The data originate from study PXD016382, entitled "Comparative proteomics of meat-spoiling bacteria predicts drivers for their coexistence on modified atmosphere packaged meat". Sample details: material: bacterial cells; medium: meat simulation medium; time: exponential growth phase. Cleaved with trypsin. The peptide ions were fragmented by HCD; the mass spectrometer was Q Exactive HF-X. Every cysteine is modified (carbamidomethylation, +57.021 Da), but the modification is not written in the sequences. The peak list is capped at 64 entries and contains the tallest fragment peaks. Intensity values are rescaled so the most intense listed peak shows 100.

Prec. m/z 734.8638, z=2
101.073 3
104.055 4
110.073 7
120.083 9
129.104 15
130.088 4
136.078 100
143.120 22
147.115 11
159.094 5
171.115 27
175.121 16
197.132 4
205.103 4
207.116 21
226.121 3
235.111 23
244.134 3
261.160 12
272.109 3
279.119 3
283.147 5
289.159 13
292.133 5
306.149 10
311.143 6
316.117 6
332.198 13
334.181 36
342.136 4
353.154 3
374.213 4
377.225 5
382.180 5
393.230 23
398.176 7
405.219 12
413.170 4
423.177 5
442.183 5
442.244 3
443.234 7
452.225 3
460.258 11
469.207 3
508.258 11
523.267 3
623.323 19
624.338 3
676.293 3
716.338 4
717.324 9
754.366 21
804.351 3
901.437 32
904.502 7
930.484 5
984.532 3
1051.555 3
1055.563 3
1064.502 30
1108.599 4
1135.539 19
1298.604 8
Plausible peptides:
- VAYAYFMYQANK, near certain, 99%
PTMs: none
Bonds covered: 10 of 11
Organism: Carnobacterium divergens
Precursor neutral mass: 1467.713 Da
What each peak is: {"101.073": "imm Q", "104.055": "imm M", "120.083": "imm F", "129.104": "y1-H2O", "130.088": "y1-NH3", "136.078": "imm Y", "143.120": "a2", "147.115": "y1", "171.115": "b2", "207.116": "int(AY-CO)", "235.111": "int(AY)", "244.134": "y2-NH3", "261.160": "y2", "279.119": "int(FM)", "283.147": "int(YF-CO)", "292.133": "int(YQ)", "306.149": "int(AYA)", "311.143": "int(YF)", "332.198": "y3", "334.181": "b3", "377.225": "a4", "382.180": "int(AYF)", "398.176": "int(YAY)", "405.219": "b4", "423.177": "int(MYQ)", "442.183": "int(YFM)", "442.244": "y4-H2O", "443.234": "y4-NH3", "460.258": "y4", "623.323": "y5", "754.366": "y6", "901.437": "y7", "1064.502": "y8", "1135.539": "y9", "1298.604": "y10"}